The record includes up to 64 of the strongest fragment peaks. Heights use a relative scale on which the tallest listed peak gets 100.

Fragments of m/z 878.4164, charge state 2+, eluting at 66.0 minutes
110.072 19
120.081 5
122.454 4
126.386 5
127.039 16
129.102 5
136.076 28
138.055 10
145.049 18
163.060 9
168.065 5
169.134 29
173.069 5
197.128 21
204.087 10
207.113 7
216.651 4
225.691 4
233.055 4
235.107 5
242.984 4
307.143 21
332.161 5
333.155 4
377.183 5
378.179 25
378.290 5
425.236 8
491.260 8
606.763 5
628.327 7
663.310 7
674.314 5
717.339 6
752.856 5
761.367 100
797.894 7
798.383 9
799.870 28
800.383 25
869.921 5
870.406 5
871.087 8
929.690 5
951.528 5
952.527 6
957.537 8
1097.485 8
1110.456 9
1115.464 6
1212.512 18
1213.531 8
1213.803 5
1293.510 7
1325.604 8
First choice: YAPVLDC(+57.02)HTAHIAC(+57.02)K, near certain
Modifications: carbamidomethylation on C7 and carbamidomethylation on C14
Molecular formula: C76H118N22O22S2
Theoretical neutral mass: 1754.8232 Da
Explained intensity: 56%
From protein: Elongation factor 1-alpha 1 (EEF1A1, P68104)
Species: Homo sapiens
Precursor neutral mass: 1754.818 Da
Order not fixed by the main ion series: Y1-A2, C7-A10, C14-K15
Interpreted peaks:
110.072 19 imm(H)
120.081 5 ?
122.454 4 ?
126.386 5 ?
127.039 16 ?
129.102 5 y1-18
136.076 28 imm(Y)
138.055 10 ?
145.049 18 ?
163.060 9 ?
168.065 5 ?
169.134 29 internal PV-28
173.069 5 ?
197.128 21 internal PV
204.087 10 ?
207.113 7 a2
216.651 4 ?
225.691 4 ?
233.055 4 ?
235.107 5 b2
242.984 4 ?
307.143 21 y2
332.161 5 b3
333.155 4 ?
377.183 5 ?
378.179 25 y3
378.290 5 ?
425.236 8 internal PVLD
491.260 8 y4
606.763 5 y10^2
628.327 7 y5
663.310 7 y11^2
674.314 5 ?
717.339 6 ?
752.856 5 y13-17^2
761.367 100 y13^2
797.894 7 ?
798.383 9 ?
799.870 28 ?
800.383 25 ?
869.921 5 prec-17^2
870.406 5 ?
871.087 8 ?
929.690 5 ?
951.528 5 ?
952.527 6 ?
957.537 8 ?
1097.485 8 y9
1110.456 9 ?
1115.464 6 ?
1212.512 18 y10
1213.531 8 ?
1213.803 5 ?
1293.510 7 ?
1325.604 8 y11

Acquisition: Species: Homo sapiens. Fragmentation used: HCD.